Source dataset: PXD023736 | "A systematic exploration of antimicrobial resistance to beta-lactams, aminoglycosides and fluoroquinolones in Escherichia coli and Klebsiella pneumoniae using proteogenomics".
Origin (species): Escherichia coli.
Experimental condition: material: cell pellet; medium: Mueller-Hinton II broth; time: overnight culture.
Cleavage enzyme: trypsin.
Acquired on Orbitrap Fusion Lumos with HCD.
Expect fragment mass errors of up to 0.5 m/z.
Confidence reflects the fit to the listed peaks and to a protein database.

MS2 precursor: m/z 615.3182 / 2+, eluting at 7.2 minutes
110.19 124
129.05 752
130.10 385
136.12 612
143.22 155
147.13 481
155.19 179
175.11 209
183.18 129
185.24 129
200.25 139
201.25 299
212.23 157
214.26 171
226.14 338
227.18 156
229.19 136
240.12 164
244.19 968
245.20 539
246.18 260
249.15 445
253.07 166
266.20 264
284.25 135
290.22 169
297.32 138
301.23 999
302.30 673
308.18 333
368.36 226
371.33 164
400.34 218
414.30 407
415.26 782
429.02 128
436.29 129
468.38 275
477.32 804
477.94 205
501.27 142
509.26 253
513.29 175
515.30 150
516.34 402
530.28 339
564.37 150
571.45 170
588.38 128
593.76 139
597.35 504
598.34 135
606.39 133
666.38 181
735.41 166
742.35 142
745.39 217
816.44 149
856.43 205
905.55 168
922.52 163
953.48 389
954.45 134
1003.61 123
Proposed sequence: AVHQQFGDTVK
Probability: 0.99
Mods: none; Elemental formula: C54H84N16O17; Monoisotopic mass: 1228.6200 Da; Precursor mass error: +1.5 ppm; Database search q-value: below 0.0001; Residues the ladder does not order: A1-V2, F6-V10
Identified fragments: 129.05: y1-18, 147.13: y1, 530.28: y9(2+), 308.18: b3, 666.38: y6, 290.22: b3-18, 922.52: y8, 143.22: a2, 564.37: b5, 501.27: y5-18, 229.19: y2-17, 606.39: parent-18(2+), 436.29: b4, 110.19: imm. H